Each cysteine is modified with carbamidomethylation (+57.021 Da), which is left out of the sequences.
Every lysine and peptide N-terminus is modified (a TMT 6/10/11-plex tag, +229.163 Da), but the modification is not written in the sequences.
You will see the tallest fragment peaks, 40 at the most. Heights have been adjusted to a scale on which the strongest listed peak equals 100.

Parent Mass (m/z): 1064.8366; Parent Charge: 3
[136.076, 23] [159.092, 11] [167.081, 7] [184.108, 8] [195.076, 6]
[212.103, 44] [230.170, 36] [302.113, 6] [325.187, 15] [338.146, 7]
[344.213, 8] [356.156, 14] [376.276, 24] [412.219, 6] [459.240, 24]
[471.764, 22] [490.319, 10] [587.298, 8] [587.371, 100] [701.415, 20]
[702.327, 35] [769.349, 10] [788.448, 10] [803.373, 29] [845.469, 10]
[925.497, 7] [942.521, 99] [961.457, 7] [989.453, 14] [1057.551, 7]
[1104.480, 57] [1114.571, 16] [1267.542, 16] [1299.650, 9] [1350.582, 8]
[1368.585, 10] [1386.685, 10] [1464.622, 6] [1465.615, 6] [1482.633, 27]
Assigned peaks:
136.076  imm(Y)
159.092  imm(W)
184.108  internal NP-CO
212.103  internal NP
230.170  tag ion
302.113  internal WD
325.187  internal PNL
344.213  b1
356.156  internal PGSN
376.276  y1
412.219  internal PNLS
459.240  b2
471.764  y7 2+
490.319  y2
587.298  b3
587.371  y3
701.415  y4
702.327  b4
788.448  y5
803.373  b5
845.469  y6
925.497  y7-NH3
942.521  y7
961.457  a6
989.453  b6
1057.551  y8
1104.480  b7
1114.571  y9
1267.542  b8
1299.650  y11
1350.582  b9-H2O
1368.585  b9
1386.685  y12
1464.622  b10-H2O
1465.615  b10-NH3
1482.633  b10
Top candidate: NDQDTWDYTNPNLSGQGDPGSNPNK
Probability correct: 99%
Modified residues: only the fixed ones | Mass error: +2.6 ppm | Intensity explained: 96% | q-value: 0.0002 | Protein: Heterogeneous nuclear ribonucleoprotein L (Hnrnpl, F1LQ48) | Protein positions: 275-299 | Order not fixed by the main ion series: P11-L13, G15-Q16

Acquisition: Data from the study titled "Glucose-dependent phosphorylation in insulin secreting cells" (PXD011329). Organism(s): Rattus norvegicus. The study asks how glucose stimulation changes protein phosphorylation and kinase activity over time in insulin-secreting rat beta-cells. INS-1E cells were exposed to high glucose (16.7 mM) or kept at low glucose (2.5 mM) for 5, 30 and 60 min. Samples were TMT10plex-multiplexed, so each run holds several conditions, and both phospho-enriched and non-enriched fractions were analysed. Sample details: strain: INS-1E; material: cell lysate; medium: Krebs-Ringer bicarbonate HEPES buffer; extract: TiO2 phosphopeptide-enriched; multiplexed conditions: high glucose 16.7 mM and low glucose 2.5 mM at 5, 30 and 60 min. The proteins were cleaved with trypsin. What were the spectra measured on? LTQ Orbitrap Elite.